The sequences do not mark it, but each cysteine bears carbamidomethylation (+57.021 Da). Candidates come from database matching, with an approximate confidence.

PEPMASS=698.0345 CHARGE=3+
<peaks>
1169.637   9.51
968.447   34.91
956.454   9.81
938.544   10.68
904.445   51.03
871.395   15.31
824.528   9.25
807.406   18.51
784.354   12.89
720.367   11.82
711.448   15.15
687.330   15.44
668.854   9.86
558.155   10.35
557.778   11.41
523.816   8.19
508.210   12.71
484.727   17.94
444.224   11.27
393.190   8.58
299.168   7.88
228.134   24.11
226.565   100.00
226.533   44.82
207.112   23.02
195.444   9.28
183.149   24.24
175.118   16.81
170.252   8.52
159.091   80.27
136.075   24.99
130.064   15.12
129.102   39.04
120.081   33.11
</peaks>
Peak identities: 175.118 y1 +R; 393.190 y3 +AM(ox); 871.395 y7; 968.447 y8 +P; 484.727 y8²⁺; 824.528 b8; 720.367 y6-CH4SO; 904.445 y8-CH4SO; 299.168 int(ALN); 136.075 imm. Y; 159.091 imm. W
First choice: IKVDIAALNWPSYLDAM(ox)R
Conf.: good
Formula: C95H150N24O27S | Calculated monoisotopic mass: 2091.0823 Da | Intensity explained: 37% | Bond coverage: 5 of 17 | Protein: ABC transporter substrate-binding protein (CBS1_07630, A0ABX5QSV9) | Taxon: Fervidobacterium changbaicum | Observed mass: 2091.082 Da | Order not shown by the fragments: I1-L8, N9-W10, S12-D15, A16-M17

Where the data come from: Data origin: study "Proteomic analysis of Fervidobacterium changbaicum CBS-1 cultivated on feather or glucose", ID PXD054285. Biological source: Fervidobacterium changbaicum. Sample conditions: strain: CBS-1; genome: CP026721. Proteins were proteolysed with trypsin. Run on Orbitrap Exploris 480.